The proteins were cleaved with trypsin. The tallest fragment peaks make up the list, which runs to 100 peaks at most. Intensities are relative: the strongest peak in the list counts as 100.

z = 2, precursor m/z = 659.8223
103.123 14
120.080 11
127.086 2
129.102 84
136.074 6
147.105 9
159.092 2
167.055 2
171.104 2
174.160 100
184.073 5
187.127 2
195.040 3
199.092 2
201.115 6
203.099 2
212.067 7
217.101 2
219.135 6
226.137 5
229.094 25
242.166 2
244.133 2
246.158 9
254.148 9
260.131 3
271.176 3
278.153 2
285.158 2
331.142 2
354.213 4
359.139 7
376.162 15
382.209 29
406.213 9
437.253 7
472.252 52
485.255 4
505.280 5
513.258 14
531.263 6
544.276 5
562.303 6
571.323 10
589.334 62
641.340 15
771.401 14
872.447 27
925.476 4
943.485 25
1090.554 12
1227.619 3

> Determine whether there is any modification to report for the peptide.
No.

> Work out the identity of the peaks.
246.158 y2 | 472.252 y4 | 771.401 y7 | 872.447 y8 | 943.485 y9 | 1090.554 y10 | 229.094 b2 | 376.162 b3 | 925.476 y9-H2O | 212.067 b2-NH3 | 359.139 b3-NH3 | 120.080 F immonium

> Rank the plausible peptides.
NNFATIADPEAR (confidence 99%)

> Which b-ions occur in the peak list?
b2 and b3.

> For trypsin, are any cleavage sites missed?
No missed cleavages.

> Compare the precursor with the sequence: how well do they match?
Using the theoretical m/z of 659.8229, one obtains an error of -1.0 ppm.

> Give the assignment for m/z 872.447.
The ion observed at m/z 872.447 is y8. It represents the last 8 residues (TIADPEAR), charge 1+.